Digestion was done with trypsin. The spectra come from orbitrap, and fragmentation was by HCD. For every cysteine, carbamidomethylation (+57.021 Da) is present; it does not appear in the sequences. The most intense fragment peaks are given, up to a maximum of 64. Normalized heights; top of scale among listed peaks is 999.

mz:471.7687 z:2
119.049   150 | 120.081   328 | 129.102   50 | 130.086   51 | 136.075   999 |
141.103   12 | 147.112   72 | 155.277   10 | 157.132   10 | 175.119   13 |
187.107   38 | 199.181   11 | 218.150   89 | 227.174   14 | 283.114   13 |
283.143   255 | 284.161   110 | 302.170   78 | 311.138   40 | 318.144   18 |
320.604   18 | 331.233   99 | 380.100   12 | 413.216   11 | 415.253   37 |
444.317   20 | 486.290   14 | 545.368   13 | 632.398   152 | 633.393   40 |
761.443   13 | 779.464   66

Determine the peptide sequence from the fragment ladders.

The precursor appears at m/z 471.7687 with charge 2+; its neutral mass is 941.523 Da.

y ladder, starting at 19.018 for water plus a proton, read from the C-terminus:
y1 147.112: +128.094 = K
y2 218.150: +71.038 = A
y3 331.233: +113.083 = L/I
y4 444.317: +113.084 = L/I
y5 545.368: +101.051 = T
y6 632.398: +87.030 = S
y7 779.464: +147.066 = F
Subtracting the last y ion from MH+: 163.07 = Y

Sequence matched: YFSTILAK (theoretical mass 941.522 Da). Caveat: nothing in these steps tells L from I.

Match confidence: very high, 99%
Assignments:
immonium Y	136.08
immonium F	120.08
a2	283.14
y6	632.40
int STI-H2O	284.16
y3	331.23
y2	218.15
int STI	302.17
y1	147.11
y7	779.46
y1-NH3	130.09
y1-H2O	129.10
b2	311.14
int STIL	415.25
y4	444.32
int IL	227.17
y5	545.37
int IL-CO	199.18